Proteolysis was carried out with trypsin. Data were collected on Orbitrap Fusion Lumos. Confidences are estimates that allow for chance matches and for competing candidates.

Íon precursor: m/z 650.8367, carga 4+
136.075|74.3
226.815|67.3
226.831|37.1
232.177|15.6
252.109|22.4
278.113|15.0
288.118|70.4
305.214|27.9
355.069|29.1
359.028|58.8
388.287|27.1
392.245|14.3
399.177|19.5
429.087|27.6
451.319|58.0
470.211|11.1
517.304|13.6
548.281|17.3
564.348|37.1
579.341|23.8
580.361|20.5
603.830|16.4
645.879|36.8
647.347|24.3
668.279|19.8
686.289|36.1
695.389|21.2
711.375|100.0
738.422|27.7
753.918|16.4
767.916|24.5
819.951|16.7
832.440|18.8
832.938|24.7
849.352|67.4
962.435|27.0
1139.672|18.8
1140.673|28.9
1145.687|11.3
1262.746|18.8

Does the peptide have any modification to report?
Yes. Modification(s): a TMTpro tag on K13 and a TMTpro tag on K16.

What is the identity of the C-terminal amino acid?
The residue is lysine (K).

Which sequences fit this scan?
#1 NHFASEYIYNAYK[TMTpro]DEK[TMTpro]: firm, 99%

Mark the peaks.
y1 = 451.319, y2 = 580.361, y3 = 695.389, y4^2+ = 564.348, y5^2+ = 645.879, y7^2+ = 738.422, y8^2+ = 819.951, b2 = 252.109, b3 = 399.177, b4 = 470.211, b6 = 686.289, b7 = 849.352, b8 = 962.435, b6-H2O = 668.279, int(ASE) = 288.118, imm. Y = 136.075, tag ion = 305.214